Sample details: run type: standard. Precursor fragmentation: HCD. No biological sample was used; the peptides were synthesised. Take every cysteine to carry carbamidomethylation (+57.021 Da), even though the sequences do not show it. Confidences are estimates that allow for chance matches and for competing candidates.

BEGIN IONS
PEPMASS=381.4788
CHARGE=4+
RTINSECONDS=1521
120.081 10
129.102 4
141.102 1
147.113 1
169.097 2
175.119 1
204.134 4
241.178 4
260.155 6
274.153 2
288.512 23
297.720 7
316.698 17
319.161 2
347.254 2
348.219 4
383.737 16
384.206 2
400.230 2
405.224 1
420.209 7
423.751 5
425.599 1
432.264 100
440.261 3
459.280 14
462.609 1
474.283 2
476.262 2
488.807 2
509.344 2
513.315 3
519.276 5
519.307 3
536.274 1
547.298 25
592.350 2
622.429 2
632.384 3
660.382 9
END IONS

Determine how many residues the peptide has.
The peptide is 14 residues long.

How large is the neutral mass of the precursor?
Using (m/z − 1.00728) × 4, the mass is 1521.886 Da.

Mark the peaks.
y8^2 (432.264), b5 (547.298), y8^3 (288.512), y7^2 (383.737), y13^3 (459.280), F immonium (120.081), b6 (660.382), y8-NH3^2 (423.751), y6^2 (348.219), a6 (632.384), y4 (440.261), a5 (519.307), b5^2 (274.153), b4 (476.262), y9^2 (488.807), internal PA (169.097), internal TRAA (400.230), internal PA-CO (141.102), y1 (175.119), b3 (405.224), y12^3 (425.599)

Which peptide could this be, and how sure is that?
FTRAALPAVRPAPR - 0.99

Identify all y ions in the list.
y1, y4, y6, y7, y8, y9, y12 and y13.

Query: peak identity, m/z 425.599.
It is y12^3 at m/z 425.599: the last 12 residues (RAALPAVRPAPR), charge 3+.

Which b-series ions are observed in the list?
b3, b4, b5 and b6.